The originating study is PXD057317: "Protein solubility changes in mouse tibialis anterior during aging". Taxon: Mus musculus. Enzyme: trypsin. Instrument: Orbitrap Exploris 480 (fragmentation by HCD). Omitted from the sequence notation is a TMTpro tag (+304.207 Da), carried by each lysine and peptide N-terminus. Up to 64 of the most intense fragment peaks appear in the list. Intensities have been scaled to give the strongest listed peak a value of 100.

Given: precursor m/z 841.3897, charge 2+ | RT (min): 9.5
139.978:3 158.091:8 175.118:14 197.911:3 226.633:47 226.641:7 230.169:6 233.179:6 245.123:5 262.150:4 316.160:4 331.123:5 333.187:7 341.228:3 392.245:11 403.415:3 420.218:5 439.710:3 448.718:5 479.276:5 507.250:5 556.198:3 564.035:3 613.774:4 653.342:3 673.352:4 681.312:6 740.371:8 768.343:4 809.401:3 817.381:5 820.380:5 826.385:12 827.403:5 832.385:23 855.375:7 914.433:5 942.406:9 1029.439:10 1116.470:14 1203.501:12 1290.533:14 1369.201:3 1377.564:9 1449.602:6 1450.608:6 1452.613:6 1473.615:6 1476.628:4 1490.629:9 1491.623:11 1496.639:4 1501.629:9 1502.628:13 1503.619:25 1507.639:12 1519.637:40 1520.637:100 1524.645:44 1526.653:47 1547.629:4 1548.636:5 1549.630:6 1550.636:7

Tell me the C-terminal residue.
It is arginine (R).

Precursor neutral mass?
Neutral mass = 2 × (m/z − 1.00728) = 1680.765 Da.

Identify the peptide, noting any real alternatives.
SSSSSSSSSSSSASR
Posterior probability: 0.99
Lower-ranked matches: none

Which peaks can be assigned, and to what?
158.091 is y1-17 | 175.118 is y1 | 245.123 is y2-17 | 262.150 is y2 | 316.160 is y3-17 | 333.187 is y3 | 392.245 is b1 | 420.218 is y4 | 479.276 is b2 | 507.250 is y5 | 653.342 is b4 | 681.312 is y7 | 740.371 is b5 | 768.343 is y8 | 827.403 is b6 | 832.385 is parent-18^2 | 855.375 is y9 | 914.433 is b7 | 942.406 is y10 | 1029.439 is y11 | 1116.470 is y12 | 1203.501 is y13 | 1290.533 is y14

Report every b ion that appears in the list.
b1, b2, b4, b5, b6 and b7.

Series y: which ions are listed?
y1, y2, y3, y4, y5, y7, y8, y9, y10, y11, y12, y13 and y14.